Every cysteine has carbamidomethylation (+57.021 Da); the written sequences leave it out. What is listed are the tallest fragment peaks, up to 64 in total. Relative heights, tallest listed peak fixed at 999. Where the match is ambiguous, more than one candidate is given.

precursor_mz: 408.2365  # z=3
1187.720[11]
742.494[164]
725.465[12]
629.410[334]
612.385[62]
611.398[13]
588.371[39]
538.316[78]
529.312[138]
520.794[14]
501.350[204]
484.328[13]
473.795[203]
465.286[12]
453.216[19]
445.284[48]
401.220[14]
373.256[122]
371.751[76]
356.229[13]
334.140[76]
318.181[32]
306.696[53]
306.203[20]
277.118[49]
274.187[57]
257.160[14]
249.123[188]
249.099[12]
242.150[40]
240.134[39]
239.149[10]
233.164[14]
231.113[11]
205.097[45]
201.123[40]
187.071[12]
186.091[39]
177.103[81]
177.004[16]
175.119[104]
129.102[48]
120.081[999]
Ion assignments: 175.12: y(1) +R, 274.19: y(2) +V, 373.26: y(3) +V, 501.35: y(4) +K, 629.41: y(5) +Q, 742.49: y(6) +I, 371.75: y(6)(2+), 445.28: y(7)(2+) +F, 473.80: y(8)(2+) +G, 538.32: y(9)(2+) +E, 277.12: b(2) +FE, 334.14: b(3) +G, 257.16: y(2)-NH3, 356.23: y(3)-NH3, 484.33: y(4)-NH3, 612.39: y(5)-NH3, 306.70: y(5)-NH3(2+), 725.47: y(6)-NH3, 465.29: y(8)-NH3(2+), 529.31: y(9)-H2O(2+), 249.12: a(2), 177.10: internal GF-CO, 187.07: internal EG, 205.10: internal GF, 242.15: internal IQ, 318.18: internal GFI, 120.08: imm(F)
Leading candidate: FEGFIQKVVR
Reliability: very strong
Modified residues: none
Calculated monoisotopic mass: 1221.6870 Da
Mass error: +0.6 ppm
Intensity explained: 90%
Backbone bonds with an ion: 9 of 9
Taxon: Homo sapiens
Residues the ladder does not order: none

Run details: The analysed material came from Homo sapiens. The protease here was trypsin. Tandem mass spectra were obtained by HCD.